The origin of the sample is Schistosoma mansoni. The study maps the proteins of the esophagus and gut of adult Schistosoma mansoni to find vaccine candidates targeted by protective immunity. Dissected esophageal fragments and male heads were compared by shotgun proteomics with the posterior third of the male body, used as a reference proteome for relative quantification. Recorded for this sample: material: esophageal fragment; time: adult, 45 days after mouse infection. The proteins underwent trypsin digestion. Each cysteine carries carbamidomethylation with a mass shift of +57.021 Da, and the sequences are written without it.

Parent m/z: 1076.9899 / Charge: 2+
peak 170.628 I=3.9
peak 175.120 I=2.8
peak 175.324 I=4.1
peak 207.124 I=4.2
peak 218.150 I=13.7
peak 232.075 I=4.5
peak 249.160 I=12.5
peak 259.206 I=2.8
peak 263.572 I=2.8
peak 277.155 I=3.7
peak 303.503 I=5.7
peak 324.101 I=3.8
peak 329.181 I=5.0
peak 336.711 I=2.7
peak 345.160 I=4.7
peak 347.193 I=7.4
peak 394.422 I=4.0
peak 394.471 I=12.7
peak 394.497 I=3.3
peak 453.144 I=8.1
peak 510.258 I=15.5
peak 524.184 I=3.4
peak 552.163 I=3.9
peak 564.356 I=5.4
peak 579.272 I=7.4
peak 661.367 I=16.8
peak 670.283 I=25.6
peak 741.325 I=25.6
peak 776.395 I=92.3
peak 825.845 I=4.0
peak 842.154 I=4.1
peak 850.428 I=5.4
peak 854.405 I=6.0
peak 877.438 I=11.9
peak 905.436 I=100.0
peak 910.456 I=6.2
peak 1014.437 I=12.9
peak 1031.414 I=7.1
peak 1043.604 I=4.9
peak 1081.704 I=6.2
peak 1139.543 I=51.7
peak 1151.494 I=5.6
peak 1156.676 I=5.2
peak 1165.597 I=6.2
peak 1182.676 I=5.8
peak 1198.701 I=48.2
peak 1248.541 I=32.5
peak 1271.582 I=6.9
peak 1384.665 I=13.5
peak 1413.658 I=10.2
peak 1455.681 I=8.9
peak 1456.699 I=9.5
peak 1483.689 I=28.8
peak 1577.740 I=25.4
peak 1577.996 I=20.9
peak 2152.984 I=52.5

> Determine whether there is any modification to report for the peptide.
Negative.

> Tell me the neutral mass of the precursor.
That works out to 2151.965 Da: (m/z − 1.00728) × 2.

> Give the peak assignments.
218.150,y2
347.193,y3
510.258,y4
670.283,y5
741.325,y6
854.405,y7
1014.437,y8
1151.494,y9
1248.541,y10
277.155,b2
661.367,b5
776.395,b6
905.436,b7
1139.543,b9
1483.689,b12
329.181,y3-H2O
249.160,a2
877.438,a7
2152.984,prec
232.075,AC internal
324.101,CY internal
345.160,CLA internal
453.144,CYE internal
524.184,ACYE internal
579.272,PHCLA internal

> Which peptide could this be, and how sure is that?
YILRDDEPHCLACYEAK
Confidence: 0.99
Next best: n/a

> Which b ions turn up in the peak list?
b2, b5, b6, b7, b9 and b12.